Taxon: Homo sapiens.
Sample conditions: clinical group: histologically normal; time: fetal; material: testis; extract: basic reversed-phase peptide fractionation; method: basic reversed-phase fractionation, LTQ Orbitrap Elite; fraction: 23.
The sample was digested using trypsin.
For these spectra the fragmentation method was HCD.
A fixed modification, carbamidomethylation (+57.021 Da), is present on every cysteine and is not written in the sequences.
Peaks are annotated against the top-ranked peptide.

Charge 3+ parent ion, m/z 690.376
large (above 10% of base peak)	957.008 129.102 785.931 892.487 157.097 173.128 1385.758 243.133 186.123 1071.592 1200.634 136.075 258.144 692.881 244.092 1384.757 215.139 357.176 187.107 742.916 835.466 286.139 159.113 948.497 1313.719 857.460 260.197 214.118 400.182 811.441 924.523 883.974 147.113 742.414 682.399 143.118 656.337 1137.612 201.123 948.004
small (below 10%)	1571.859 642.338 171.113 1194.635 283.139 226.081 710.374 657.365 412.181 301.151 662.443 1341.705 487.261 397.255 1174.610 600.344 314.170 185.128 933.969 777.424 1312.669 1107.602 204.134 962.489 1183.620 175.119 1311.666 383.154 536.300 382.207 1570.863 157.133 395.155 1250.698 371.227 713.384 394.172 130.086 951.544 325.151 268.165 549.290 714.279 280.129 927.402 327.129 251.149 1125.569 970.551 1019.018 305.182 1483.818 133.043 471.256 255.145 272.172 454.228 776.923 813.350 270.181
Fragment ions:
mz,ion
957.008,y16^2
129.102,a1
785.931,y13^2
892.487,y15^2
157.097,b1
1385.758,y11 M+1
243.133,int. LE
186.123,int. NV-28
1071.592,y8
1200.634,y9
258.144,a2
692.881,y11^2
244.092,int. EN
1384.757,y11
215.139,int. LE-28
187.107,int. VS
742.916,y12^2 M+1
835.466,y14^2
286.139,b2
159.113,int. VS-28
948.497,y16-17^2
1313.719,y10
260.197,y2
214.118,int. NV
400.182,b3
811.441,y6
924.523,y7
883.974,y15-17^2
147.113,y1
742.414,y12^2
682.399,y5
143.118,int. VA-28
948.004,y16-18^2
1571.859,y13 M+1
171.113,int. VA
283.139,int. NVS-18
226.081,int. EN-18
657.365,y10^2
301.151,int. NVS
397.255,y3
314.170,int. ALE
185.128,int. AL
777.424,y13-17^2
383.154,b3-17
536.300,y8^2
1570.863,y13
157.133,int. AL-28
371.227,int. SVAL
130.086,y1-17
251.149,int. HI
1483.818,y12
776.923,y13-18^2
Hits: {"(+43.01)-LENVSVALEFLEREHIK": "99%"}
Molecular formula: C92H149N25O29
Calculated monoisotopic mass: 2068.0953 Da
Share of listed intensity explained: 74%
Cleavages seen: 15 of 16
Protein match: Filamin-C (FLNC, Q14315)
Location: 97-113
Neutral mass: 2068.106 Da
Order not fixed by the main ion series: R13-E14